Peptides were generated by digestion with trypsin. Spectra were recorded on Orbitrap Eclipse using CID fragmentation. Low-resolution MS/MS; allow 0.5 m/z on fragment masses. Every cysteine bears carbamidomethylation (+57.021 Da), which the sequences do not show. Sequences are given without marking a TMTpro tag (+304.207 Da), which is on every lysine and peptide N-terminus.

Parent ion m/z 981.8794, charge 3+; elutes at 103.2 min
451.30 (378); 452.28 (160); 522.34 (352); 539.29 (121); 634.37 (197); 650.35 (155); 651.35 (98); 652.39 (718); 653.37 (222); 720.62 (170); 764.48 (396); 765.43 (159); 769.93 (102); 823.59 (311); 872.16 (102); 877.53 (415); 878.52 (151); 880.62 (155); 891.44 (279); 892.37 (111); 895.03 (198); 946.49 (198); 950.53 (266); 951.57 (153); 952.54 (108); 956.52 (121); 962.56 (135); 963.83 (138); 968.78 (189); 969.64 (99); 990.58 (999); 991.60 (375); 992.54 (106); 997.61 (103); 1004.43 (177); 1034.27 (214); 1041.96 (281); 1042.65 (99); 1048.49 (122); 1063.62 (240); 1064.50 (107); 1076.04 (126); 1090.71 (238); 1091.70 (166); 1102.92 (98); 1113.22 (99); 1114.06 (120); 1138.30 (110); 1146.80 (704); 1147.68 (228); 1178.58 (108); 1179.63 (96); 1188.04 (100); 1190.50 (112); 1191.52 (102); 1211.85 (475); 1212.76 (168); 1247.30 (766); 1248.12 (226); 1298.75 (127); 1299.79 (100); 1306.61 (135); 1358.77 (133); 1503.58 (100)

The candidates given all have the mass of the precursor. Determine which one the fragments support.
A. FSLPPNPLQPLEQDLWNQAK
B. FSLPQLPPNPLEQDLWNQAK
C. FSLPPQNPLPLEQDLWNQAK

B

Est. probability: 99%
Marked peaks: b6 (990.58), b19 2+ (1247.30), b3 (652.39), y17 2+ (1146.80), b18 2+ (1211.85), b5 (877.53), y4 (764.48), y1 (451.30), b6 13C (991.60), y2 (522.34), y11 2+ (823.59), y5 (950.53), y6 (1063.62), b16 2+ (1090.71), b3 13C (653.37), y15 2+ (1034.27), b3-H2O (634.37), y4 13C (765.43), y12 2+ (880.62), y3 (650.35), y5 13C (951.57), b5 13C (878.52), a6 (962.56), y8 (1306.61), b9 (1298.75), b2 (539.29), y7 (1178.58), y6 13C (1064.50), b15 2+ (997.61), b9 13C (1299.79), y7 13C (1179.63)